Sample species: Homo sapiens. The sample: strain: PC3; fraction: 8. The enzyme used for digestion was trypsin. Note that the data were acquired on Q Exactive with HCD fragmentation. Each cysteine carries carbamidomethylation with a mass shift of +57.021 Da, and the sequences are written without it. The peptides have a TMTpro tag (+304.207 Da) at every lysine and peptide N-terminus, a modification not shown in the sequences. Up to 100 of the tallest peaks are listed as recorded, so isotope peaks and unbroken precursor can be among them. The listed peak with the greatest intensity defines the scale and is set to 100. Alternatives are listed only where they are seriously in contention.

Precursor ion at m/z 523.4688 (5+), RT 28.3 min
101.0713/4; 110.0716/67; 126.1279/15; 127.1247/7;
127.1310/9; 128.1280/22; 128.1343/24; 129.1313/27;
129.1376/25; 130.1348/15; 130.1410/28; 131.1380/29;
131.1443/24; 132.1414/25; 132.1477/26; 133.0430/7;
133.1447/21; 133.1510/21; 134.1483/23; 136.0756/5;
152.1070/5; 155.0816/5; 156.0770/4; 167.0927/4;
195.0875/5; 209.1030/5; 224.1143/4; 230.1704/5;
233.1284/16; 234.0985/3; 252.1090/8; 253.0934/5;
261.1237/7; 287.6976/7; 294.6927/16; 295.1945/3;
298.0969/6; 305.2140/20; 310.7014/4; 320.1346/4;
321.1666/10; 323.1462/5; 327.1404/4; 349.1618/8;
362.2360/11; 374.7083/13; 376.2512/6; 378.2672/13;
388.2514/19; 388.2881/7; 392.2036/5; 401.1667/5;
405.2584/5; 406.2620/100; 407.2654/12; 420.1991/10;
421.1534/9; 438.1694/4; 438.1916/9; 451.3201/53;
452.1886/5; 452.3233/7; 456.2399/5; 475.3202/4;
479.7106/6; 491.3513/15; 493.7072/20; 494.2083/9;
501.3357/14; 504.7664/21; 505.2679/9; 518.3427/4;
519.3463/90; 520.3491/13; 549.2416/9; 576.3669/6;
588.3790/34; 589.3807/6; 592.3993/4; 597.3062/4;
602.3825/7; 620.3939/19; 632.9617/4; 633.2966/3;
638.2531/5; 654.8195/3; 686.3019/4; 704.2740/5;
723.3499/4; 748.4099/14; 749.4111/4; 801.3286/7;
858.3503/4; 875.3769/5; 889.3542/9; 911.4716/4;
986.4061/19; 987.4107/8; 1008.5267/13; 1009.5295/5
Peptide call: TLTPGGHAEHDGQPYCHK
Certainty: 99%
Lower-ranked matches: -
Modifications: only the fixed ones
Intensity explained: 81%
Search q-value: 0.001
Order not fixed by the main ion series: G5-E9, G12-Q13
Explained peaks:
- y1+, 451.3201
- y2+, 588.3790
- y2++, 294.6927
- y3+, 748.4099
- y3++, 374.7083
- y4+, 911.4716
- y4++, 456.2399
- y5+, 1008.5267
- y5++, 504.7664
- y7++, 597.3062
- y8++, 654.8195
- y9++, 723.3499
- y14+++, 632.9617
- b1+, 406.2620
- b2+, 519.3463
- b3+, 620.3939
- b2-H2O+, 501.3357
- b3-H2O+, 602.3825
- a1+, 378.2672
- a2+, 491.3513
- a3+, 592.3993
- int. PG, 155.0816
- int. GH-CO, 167.0927
- int. GH, 195.0875
- int. HA, 209.1030
- int. PY-CO, 233.1284
- int. GGH, 252.1090
- int. HD, 253.0934
- int. PY, 261.1237
- int. CH, 298.0969
- int. GGHA, 323.1462
- int. PGGH, 349.1618
- int. PGGHA, 420.1991
- int. PYC, 421.1534
- int. PGGHAE, 549.2416
- imm Q, 101.0713
- imm H, 110.0716
- imm C(cam), 133.0430
- imm Y, 136.0756
- cleaved tag, 305.2140
- tag reporter, 126.1279
- tag reporter, 127.1247
- tag reporter, 127.1310
- tag reporter, 128.1280
- tag reporter, 128.1343
- tag reporter, 129.1313
- tag reporter, 129.1376
- tag reporter, 130.1348
- tag reporter, 130.1410
- tag reporter, 131.1380
- tag reporter, 131.1443
- tag reporter, 132.1414
- tag reporter, 132.1477
- tag reporter, 133.1447
- tag reporter, 133.1510
- tag reporter, 134.1483
- y2++ 13C, 295.1945
- b1+ 13C, 407.2654
- y1+ 13C, 452.3233
- y5++ 13C, 505.2679
- b2+ 13C, 520.3491
- y2+ 13C, 589.3807
- y14+++ 13C, 633.2966
- y3+ 13C, 749.4111
- y5+ 13C, 1009.5295